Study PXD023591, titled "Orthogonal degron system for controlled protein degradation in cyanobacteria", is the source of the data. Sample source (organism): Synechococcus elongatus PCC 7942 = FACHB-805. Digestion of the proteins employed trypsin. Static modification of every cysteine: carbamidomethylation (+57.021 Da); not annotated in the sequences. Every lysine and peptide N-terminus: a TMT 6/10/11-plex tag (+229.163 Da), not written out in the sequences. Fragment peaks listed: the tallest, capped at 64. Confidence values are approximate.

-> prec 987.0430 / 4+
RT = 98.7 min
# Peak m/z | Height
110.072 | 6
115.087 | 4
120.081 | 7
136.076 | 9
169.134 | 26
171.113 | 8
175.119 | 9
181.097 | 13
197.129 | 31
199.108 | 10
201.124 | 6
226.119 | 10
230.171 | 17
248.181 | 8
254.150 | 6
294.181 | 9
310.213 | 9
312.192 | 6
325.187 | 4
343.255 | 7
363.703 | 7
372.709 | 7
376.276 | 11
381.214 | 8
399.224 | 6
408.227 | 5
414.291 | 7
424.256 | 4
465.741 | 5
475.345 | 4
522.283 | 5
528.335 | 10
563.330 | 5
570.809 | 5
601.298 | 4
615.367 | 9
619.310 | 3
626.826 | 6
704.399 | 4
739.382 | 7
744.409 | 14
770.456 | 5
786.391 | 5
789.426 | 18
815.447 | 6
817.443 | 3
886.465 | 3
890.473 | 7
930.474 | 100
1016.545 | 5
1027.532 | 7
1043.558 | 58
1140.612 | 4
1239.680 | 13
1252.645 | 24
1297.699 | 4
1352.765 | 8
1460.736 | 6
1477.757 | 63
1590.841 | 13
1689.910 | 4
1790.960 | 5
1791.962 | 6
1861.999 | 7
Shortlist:
- LANSEADLPVLPTLSYGIATVIPQPQHTPEQLFR [99%]
Mods: only the fixed ones; Molecular formula: C177[13C]4H287N44[15N]O53; Calculated monoisotopic mass: 3944.1250 Da; Mass error: +4.5 ppm; Backbone bonds with an ion: 23 of 33; Source protein: Diguanylate cyclase with GAF sensor (Synpcc7942_1643, Q31MP6); Protein's organism: Synechococcus elongatus
Identified fragments:
110.07: immonium H
120.08: immonium F
136.08: immonium Y
169.13: int PV-CO
171.11: int GI
175.12: y1
181.10: int PT-H2O
197.13: int PV
199.11: int PT
201.12: int LS
226.12: int PQ
230.17: cleaved tag
294.18: int LPT-H2O
310.21: int LPV
312.19: int LPT
343.26: b1
399.22: int PTLS
414.29: b2
528.34: b3
563.33: y4
615.37: b4
619.31: int PTLSYG
626.83: y10++
739.38: y12++
744.41: b5
789.43: y6
815.45: b6
890.47: y7
930.47: b7
1016.55: y18++
1027.53: y8
1043.56: b8
1140.61: b9
1239.68: b10
1252.65: y10
1352.77: b11
1460.74: y12-NH3
1477.76: y12
1590.84: y13
1689.91: y14
1790.96: y15
1791.96: y15 isotope
1862.00: y16